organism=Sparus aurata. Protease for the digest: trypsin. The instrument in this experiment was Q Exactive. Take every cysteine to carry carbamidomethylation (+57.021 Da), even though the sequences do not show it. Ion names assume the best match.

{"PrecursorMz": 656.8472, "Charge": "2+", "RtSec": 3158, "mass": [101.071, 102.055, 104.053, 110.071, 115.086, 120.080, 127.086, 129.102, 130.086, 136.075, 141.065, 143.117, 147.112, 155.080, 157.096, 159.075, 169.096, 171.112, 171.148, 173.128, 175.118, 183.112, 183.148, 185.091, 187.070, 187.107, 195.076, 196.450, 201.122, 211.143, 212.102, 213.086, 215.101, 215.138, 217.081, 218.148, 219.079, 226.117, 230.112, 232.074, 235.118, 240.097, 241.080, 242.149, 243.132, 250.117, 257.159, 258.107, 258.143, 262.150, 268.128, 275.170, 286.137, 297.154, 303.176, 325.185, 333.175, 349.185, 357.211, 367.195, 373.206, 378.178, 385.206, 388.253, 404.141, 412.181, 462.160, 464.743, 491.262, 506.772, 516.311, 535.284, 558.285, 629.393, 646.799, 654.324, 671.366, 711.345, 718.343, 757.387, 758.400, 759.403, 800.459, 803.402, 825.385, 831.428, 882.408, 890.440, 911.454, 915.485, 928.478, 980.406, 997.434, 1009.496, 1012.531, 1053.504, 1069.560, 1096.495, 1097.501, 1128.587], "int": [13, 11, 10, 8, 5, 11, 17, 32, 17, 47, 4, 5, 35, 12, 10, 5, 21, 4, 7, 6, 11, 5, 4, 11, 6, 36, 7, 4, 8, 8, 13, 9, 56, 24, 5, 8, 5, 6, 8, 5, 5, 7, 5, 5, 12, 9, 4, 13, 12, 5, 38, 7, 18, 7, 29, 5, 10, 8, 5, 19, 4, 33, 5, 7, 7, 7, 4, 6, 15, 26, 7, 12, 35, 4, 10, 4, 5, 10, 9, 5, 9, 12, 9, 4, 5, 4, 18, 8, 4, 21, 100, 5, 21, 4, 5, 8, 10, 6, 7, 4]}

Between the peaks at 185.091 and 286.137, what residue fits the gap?
A difference of 101.046 is observed; it matches threonine (T), residue mass 101.048.

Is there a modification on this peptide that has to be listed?
Modifications to report: none.

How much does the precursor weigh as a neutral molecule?
The neutral mass is 1311.680 Da, from (m/z − 1.00728) × 2.

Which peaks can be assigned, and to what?
y8 at 928.478, b3-H2O at 268.128, y2 at 303.176, b4-H2O at 367.195, b3 at 286.137, imm(Q) at 101.071, a3 at 258.143, b2 at 185.091, y1 at 175.118, a2 at 157.096, y6 at 718.343, y8^2 at 464.743, a4 at 357.211, PLN internal at 325.185, b4 at 385.206, y7 at 831.428, y8-NH3 at 911.454, y10 at 1128.587

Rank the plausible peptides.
{"SPTVPLNVSDQR": "95%"}
Likely interfering peptide: LEGPDGNIQLQK/2 at m/z 656.35, with y1 at 147.112, b2 at 243.132, y2 at 275.170, y3 at 388.253, y4 at 516.311, y5 at 629.393, y7 at 800.459, y8 at 915.485, y9 at 1012.531, y10 at 1069.560